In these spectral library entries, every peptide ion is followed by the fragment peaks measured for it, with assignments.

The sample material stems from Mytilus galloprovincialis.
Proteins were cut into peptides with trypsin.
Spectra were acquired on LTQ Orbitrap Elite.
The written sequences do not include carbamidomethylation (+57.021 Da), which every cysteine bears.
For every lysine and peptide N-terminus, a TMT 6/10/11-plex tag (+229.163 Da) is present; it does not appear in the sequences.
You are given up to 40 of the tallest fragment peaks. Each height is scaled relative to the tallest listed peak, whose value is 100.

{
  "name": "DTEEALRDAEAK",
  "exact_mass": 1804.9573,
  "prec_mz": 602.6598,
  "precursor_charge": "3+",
  "data": [[102.055, 8, "immonium E"], [188.160, 7], [230.170, 36, "intact tag"], [253.241, 87], [257.255, 92], [259.274, 100], [345.198, 12, "b1"], [376.276, 19, "y1"], [447.312, 22, "y2"], [547.294, 9, "a3"], [557.410, 7], [575.286, 18, "b3"], [576.355, 16, "y3"], [636.909, 7], [647.392, 18, "y4"], [676.336, 7, "a4"], [704.328, 37, "b4"], [762.418, 12, "y5"], [775.365, 52, "b5"], [888.444, 12, "b6"], [901.489, 14, "y6-NH3"], [903.979, 7], [942.798, 8], [959.106, 9], [1142.558, 9, "b8-NH3"], [1239.552, 8], [1264.033, 9], [1269.129, 12], [1283.757, 9], [1304.642, 12], [1305.661, 10], [1317.000, 8], [1335.519, 9], [1366.925, 9], [1473.669, 35], [1491.721, 28], [1492.692, 21], [1495.719, 27], [1524.212, 9], [1600.215, 11]]
}
Confidence in the match: 0.99

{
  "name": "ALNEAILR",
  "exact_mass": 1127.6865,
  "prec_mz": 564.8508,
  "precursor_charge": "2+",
  "data": [[110.071, 5], [116.070, 4], [132.141, 6], [158.092, 5, "y1-NH3"], [160.095, 5], [175.119, 26, "y1"], [188.160, 5], [230.170, 28, "intact tag"], [253.242, 43], [255.248, 4], [257.255, 50], [261.269, 100], [288.204, 4, "y2"], [301.207, 8, "b1"], [315.130, 5, "internal NEA"], [317.175, 13], [357.176, 4, "internal LNE"], [376.276, 7], [414.291, 5, "b2"], [432.234, 10], [472.323, 5, "y4"], [528.333, 9, "b3"], [657.376, 20, "b4"], [694.356, 4], [695.365, 16], [700.417, 5, "a5"], [715.408, 5, "y6"], [715.455, 4], [728.414, 25, "b5"], [766.404, 6], [770.386, 4], [828.492, 8, "y7"], [841.496, 5, "b6"], [898.430, 4], [899.524, 7], [969.462, 20], [970.564, 11], [971.561, 40], [972.471, 4], [973.575, 23]]
}
Confidence in the match: 0.99

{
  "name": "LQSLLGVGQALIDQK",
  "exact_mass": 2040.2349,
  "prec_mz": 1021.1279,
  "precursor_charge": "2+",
  "data": [[110.071, 5], [120.081, 7], [188.160, 5], [230.170, 96, "intact tag"], [251.247, 57], [255.260, 79], [261.268, 100], [315.259, 17, "a1"], [343.253, 25, "b1"], [351.310, 7], [376.275, 18, "y1"], [471.312, 20, "b2"], [487.308, 6, "y2-NH3"], [504.333, 43, "y2"], [530.348, 12, "a3"], [544.364, 9], [558.343, 40, "b3"], [619.360, 21, "y3"], [643.433, 27, "a4"], [671.429, 31, "b4"], [729.444, 5], [732.444, 13, "y4"], [756.513, 7, "a5"], [784.510, 28, "b5"], [841.533, 46, "b6"], [845.531, 11, "y5"], [912.604, 7, "a7"], [916.563, 11, "y6"], [940.599, 14, "b7"], [997.619, 9, "b8"], [1101.642, 29, "y8"], [1125.675, 13, "b9"], [1196.716, 20, "b10"], [1200.706, 5, "y9"], [1257.734, 25, "y10"], [1309.800, 11, "b11"], [1370.812, 7, "y11"], [1537.905, 14, "b13"], [1570.925, 6, "y13"], [1883.091, 8]]
}
Confidence in the match: 0.99